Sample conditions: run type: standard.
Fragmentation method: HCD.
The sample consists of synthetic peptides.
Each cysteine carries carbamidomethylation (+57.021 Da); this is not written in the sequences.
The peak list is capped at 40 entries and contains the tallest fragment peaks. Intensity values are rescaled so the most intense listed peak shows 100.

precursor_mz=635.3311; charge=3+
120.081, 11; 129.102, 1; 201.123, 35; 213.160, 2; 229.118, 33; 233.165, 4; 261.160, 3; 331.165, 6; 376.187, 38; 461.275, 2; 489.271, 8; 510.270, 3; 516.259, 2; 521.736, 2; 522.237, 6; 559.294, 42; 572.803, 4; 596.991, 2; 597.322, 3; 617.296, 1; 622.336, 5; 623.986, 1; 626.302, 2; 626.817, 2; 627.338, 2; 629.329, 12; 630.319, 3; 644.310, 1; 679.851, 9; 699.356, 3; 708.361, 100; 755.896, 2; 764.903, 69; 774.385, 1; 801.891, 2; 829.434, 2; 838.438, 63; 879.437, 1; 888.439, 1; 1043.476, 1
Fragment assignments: 516.259 [y9++], 572.803 [y10++], 622.336 [y11++], 679.851 [y12++], 708.361 [y13++], 764.903 [y14++], 510.270 [y14+++], 838.438 [y15++], 559.294 [y15+++], 596.991 [y16+++], 229.118 [b2], 376.187 [b3], 489.271 [b4], 626.817 [b12++], 879.437 [b16++], 129.102 [y1-H2O], 699.356 [y13-H2O++], 755.896 [y14-H2O++], 829.434 [y15-H2O++], 201.123 [a2], 461.275 [a4], 629.329 [precursor-H2O+++], 213.160 [int(VI)], 233.165 [int(LF-CO)], 261.160 [int(LF)], 120.081 [F immonium], 597.322 [y16+++ isotope]
Top candidate: DLFIGDVIHNAGPHRDK
Confidence: 99%
PTMs: none; Chemical formula: C84H130N26O25; Bond coverage: 10 of 16; Measured neutral mass: 1902.971 Da; Order taken from the database: H9-G12, P13-D16